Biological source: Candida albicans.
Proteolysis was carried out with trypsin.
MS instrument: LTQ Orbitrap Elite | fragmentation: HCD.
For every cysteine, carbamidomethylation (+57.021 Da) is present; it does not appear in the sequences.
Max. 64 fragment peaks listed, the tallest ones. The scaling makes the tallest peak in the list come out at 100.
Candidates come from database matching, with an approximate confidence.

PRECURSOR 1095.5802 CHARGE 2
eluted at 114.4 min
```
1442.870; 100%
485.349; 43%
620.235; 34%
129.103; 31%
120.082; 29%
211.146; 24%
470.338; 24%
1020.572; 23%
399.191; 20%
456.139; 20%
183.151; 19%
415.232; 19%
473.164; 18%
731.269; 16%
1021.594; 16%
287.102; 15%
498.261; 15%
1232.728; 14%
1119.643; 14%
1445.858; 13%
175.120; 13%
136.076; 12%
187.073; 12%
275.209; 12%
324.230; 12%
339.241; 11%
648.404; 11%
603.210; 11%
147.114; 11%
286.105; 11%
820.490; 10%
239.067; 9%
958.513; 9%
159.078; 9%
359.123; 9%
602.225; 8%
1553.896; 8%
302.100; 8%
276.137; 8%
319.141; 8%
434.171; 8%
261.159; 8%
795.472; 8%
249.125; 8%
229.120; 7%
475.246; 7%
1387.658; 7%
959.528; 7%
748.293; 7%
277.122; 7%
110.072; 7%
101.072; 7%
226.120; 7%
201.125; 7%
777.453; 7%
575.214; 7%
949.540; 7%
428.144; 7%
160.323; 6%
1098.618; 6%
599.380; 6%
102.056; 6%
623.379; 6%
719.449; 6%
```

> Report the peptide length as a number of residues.
It contains 20 residues.

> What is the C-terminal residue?
Lysine, K.

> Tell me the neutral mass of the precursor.
2189.146 Da, found by subtracting 1.00728 from the m/z and multiplying the difference by 2.

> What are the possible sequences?
DADGNFQPILVAETAYPIKK (confidence 99%)

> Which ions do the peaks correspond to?
y1 at 147.114 | y2 at 275.209 | y4 at 485.349 | y5 at 648.404 | y6 at 719.449 | y7 at 820.490 | y8 at 949.540 | y9 at 1020.572 | y10 at 1119.643 | y11 at 1232.728 | y13 at 1442.870 | b2 at 187.073 | b3 at 302.100 | b4 at 359.123 | b5 at 473.164 | b6 at 620.235 | b7 at 748.293 | y1-H2O at 129.103 | y14-NH3 at 1553.896 | y14-NH3++ at 777.453 | b5-NH3 at 456.139 | b6-H2O at 602.225 | b6-NH3 at 603.210 | b7-NH3 at 731.269 | a2 at 159.078 | PI-CO internal at 183.151 | PI internal at 211.146 | QP internal at 226.120 | FQ internal at 276.137 | DGN internal at 287.102 | GNF internal at 319.141 | PIL internal at 324.230 | PIK internal at 339.241 | DGNF internal at 434.171 | PILVAE internal at 623.379 | imm. Q at 101.072 | imm. E at 102.056 | imm. F at 120.082 | imm. Y at 136.076

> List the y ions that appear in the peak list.
y1, y2, y4, y5, y6, y7, y8, y9, y10, y11 and y13.